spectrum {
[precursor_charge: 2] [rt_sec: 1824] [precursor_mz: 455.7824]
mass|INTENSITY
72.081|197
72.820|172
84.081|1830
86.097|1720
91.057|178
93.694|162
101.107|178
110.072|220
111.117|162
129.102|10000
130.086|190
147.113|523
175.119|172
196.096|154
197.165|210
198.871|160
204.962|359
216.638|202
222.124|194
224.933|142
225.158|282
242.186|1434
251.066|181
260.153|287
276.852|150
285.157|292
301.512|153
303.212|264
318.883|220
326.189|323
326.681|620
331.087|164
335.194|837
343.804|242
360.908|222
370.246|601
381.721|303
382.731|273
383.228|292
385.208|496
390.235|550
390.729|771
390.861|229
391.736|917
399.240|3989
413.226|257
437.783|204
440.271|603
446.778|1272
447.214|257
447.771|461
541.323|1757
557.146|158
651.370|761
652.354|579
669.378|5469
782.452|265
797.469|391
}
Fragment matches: y1 +K = 147.113 | y2 +R = 303.212 | y3 +H = 440.271 | y4 +T = 541.323 | y5 +Q = 669.378 | y5++ = 335.194 | y6 +K = 797.469 | y6++ = 399.240 | b2 +IK = 242.186 | b3 +Q = 370.246 | b6++ +THR = 382.731 | y1-H2O = 129.102 | y1-NH3 = 130.086 | y5-H2O = 651.370 | y5-NH3 = 652.354 | y5-H2O++ = 326.189 | y5-NH3++ = 326.681 | y6-H2O++ = 390.235 | y6-NH3++ = 390.729 | b2-NH3 = 225.158 | precursor-H2O++ = 446.778 | immonium K-NH3 = 84.081 | immonium L/I = 86.097 | immonium K = 101.107 | immonium H = 110.072
First choice: IKQTHRK
P(correct): 99%
Modifications: none; Elemental formula: C39H71N15O10; Theoretical neutral mass: 909.5508 Da; Error: -0.6 ppm; Protein match: Lon protease homolog, mitochondrial (LONP1, P36776); Organism: Homo sapiens; Neutral mass: 909.550 Da; Stretches of unproven order: none

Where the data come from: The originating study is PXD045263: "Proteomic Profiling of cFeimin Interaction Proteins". The sample is from Homo sapiens. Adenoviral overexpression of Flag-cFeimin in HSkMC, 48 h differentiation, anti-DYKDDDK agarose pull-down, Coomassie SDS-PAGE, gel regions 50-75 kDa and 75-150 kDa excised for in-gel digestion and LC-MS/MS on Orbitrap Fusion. Experimental condition: strain: HSkMC; material: skeletal muscle cells; genotype: overexpression of Flag-tagged cFeimin; treatment: adenoviral infection; bait Flag-cFeimin; time: 48 h differentiation; extract: anti-Flag (DYKDDDK) agarose pull-down; fraction: gel region 75-150 kDa. Enzyme: trypsin. Instrument = Orbitrap Fusion; fragmentation = HCD.